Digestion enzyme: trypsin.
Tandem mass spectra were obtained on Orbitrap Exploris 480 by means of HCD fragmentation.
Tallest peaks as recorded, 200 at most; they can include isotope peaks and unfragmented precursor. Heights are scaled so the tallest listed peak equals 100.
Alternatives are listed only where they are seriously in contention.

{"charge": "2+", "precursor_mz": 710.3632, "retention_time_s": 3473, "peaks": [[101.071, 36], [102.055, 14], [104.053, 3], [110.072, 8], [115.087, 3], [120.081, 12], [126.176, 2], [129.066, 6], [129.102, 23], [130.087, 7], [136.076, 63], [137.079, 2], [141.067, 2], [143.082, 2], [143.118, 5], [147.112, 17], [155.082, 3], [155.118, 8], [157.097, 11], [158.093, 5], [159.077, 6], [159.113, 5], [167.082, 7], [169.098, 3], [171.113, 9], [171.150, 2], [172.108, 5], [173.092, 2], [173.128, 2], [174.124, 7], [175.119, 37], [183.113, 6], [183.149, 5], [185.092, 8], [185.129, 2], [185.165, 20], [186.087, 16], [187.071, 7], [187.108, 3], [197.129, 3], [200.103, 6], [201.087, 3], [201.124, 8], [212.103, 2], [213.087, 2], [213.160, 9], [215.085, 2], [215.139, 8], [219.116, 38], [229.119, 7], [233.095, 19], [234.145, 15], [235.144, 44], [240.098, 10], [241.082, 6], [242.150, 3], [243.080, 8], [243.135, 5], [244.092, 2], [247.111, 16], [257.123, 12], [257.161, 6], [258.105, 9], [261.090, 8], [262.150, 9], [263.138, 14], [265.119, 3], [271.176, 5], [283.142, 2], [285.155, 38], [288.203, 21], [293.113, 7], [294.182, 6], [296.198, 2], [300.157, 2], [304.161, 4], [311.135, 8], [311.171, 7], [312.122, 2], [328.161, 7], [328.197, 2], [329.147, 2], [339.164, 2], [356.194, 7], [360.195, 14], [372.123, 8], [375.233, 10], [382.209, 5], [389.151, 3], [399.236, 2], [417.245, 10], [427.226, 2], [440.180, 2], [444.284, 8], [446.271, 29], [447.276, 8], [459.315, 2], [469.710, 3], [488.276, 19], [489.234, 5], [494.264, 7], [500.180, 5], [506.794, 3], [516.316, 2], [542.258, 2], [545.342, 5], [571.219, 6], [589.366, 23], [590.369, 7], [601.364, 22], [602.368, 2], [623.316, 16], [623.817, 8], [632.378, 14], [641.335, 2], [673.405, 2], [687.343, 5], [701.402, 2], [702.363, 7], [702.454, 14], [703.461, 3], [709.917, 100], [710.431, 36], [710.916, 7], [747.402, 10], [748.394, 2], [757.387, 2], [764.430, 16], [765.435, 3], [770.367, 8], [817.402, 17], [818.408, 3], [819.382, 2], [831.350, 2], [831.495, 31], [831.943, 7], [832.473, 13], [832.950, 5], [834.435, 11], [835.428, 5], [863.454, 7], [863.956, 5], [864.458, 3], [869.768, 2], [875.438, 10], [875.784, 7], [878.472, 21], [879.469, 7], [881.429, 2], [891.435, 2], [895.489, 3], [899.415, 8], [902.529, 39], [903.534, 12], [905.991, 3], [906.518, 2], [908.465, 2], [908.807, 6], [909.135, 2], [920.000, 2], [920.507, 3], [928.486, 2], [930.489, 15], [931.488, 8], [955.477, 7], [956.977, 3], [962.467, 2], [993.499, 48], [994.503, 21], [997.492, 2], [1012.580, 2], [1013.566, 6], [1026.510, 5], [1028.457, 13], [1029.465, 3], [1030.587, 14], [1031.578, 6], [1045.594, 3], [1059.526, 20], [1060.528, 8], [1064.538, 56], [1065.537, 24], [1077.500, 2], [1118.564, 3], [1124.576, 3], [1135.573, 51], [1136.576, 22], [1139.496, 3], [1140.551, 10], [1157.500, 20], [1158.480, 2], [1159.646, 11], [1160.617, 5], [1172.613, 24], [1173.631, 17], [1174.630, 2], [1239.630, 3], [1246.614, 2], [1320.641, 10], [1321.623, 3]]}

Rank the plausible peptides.
VGQAADNYLAELR
ID confidence: 0.99

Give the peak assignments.
m/z 101.071: imm. Q
m/z 102.055: imm. E
m/z 129.102: a2
m/z 136.076: imm. Y
m/z 137.079: imm. Y isotope
m/z 157.097: b2
m/z 158.093: y1-NH3
m/z 175.119: y1
m/z 257.123: internal-GQA
m/z 257.161: a3
m/z 271.176: y2-NH3
m/z 285.155: b3
m/z 288.203: y2
m/z 328.161: internal-GQAA
m/z 328.197: a4
m/z 339.164: b4-NH3
m/z 356.194: b4
m/z 399.236: y3-H2O
m/z 417.245: y3
m/z 427.226: b5
m/z 542.258: b6
m/z 601.364: y5
m/z 602.368: y5 isotope
m/z 623.316: y11-H2O(2+)
m/z 623.817: y11-H2O(2+) isotope
m/z 747.402: y6-NH3
m/z 764.430: y6
m/z 765.435: y6 isotope
m/z 878.472: y7
m/z 879.469: y7 isotope
m/z 993.499: y8
m/z 994.503: y8 isotope
m/z 1064.538: y9
m/z 1065.537: y9 isotope
m/z 1135.573: y10
m/z 1136.576: y10 isotope
m/z 1246.614: y11-NH3
Probable second peptide in the scan: EMEQAEITILSR (2+, m/z 710.36): b2 261.090, y2 262.150, y3 375.233, y5 589.366, y6 702.454, b7 831.350, y7 831.495, y8 902.529, y9 1030.587